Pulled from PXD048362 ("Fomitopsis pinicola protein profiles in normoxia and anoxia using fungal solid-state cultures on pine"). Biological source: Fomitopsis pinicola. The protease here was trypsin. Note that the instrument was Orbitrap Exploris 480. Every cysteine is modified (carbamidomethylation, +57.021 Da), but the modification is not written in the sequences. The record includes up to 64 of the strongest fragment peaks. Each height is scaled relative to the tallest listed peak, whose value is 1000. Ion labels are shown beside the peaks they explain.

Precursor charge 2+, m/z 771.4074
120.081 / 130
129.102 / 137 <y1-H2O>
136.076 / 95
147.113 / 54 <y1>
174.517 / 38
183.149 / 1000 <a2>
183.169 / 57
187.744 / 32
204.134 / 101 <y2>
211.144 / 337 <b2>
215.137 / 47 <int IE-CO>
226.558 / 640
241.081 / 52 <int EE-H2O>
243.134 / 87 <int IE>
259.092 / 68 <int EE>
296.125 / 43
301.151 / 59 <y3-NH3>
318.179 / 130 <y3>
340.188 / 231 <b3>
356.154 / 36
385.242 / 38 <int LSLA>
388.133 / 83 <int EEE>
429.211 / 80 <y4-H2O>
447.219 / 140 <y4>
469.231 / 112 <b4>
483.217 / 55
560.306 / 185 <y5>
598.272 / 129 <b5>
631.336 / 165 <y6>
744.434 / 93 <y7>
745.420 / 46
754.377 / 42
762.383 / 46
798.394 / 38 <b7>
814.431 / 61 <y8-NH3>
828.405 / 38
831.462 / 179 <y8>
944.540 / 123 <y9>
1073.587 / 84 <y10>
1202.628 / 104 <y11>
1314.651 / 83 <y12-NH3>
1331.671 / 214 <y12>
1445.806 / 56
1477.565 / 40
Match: PIEEELSLAIENGK
Posterior probability: 99%
Modifications: none; Molecular formula: C67H112N16O25; Error: +1.2 ppm; Share of listed intensity explained: 75%; Backbone bonds with an ion: 12 of 13; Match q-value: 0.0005; Source protein: Elongation factor 2 (FOMPIDRAFT_1023239, S8E972); Location: 592-605; Neutral mass: 1540.800 Da; Peptide ends: one end was not made by the enzyme; Residues whose order the peaks leave open: P1-I2